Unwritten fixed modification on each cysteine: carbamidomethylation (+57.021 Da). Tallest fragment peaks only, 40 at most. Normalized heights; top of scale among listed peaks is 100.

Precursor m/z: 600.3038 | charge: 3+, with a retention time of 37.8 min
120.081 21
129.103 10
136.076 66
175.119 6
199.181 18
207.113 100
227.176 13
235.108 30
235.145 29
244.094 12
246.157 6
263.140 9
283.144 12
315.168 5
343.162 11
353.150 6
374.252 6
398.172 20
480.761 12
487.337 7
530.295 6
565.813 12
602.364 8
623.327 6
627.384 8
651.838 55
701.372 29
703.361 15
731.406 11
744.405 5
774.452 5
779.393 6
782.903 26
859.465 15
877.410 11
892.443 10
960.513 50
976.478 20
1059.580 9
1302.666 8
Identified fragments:
175.119: y1
246.157: y2
374.252: y3
487.337: y4
602.364: y5
731.406: y6
859.465: y7
960.513: y8
480.761: y8^2
1059.580: y9
530.295: y9^2
565.813: y10^2
623.327: y11^2
1302.666: y12
651.838: y12^2
701.372: y13^2
782.903: y14^2
235.108: b2
398.172: b3
207.113: a2
235.145: int. YV-CO
244.094: int. GDA
263.140: int. YV
343.162: int. VGDA
120.081: immonium F
136.076: immonium Y
Best hit: SFYVGDAVTQEDIKAR (99%)
Modified residues: none
Theoretical neutral mass: 1797.8897 Da
Precursor error: -0.1 ppm
Share of listed intensity explained: 80%
Bonds covered: 14 of 15
Precursor neutral mass: 1797.890 Da
Order taken from the database: S1-F2

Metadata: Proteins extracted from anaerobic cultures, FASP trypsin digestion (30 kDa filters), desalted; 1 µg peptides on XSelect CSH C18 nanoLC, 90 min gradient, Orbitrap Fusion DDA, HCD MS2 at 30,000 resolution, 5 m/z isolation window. Sample conditions: organism: mouse cecal microbiota; treatment: 100% U-13C glucose labelling; medium: deoxygenated M9 medium with 0.3 g/L sodium thioglycolate; setting: anaerobic incubation. Digestion enzyme: trypsin. Acquired on Orbitrap Fusion Lumos with HCD.